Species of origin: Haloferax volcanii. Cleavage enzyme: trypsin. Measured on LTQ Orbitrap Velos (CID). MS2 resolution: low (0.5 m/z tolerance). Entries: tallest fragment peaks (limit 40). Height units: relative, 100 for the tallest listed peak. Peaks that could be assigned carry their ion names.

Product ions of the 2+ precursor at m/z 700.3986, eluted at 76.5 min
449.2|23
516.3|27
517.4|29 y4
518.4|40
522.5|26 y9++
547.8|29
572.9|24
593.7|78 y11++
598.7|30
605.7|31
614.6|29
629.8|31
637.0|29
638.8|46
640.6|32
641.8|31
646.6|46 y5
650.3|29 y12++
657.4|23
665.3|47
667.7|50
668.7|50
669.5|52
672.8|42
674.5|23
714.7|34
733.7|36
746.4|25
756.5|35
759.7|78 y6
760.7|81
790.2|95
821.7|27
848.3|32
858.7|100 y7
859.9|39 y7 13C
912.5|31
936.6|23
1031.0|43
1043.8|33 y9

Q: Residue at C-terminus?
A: The residue is arginine (R).

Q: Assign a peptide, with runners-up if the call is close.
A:
1. TIAAGKVLEVNER - near certain

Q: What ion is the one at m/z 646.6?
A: At m/z 646.6: y5, corresponding to the last 5 residues (EVNER), charge 1+.

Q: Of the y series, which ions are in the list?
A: y4, y5, y6, y7, y9, y11 and y12.

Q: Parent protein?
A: Elongation factor 1-alpha (tuf, A0A6C0USX6), residues 409 to 421 (other genes whose proteins hold it: 1).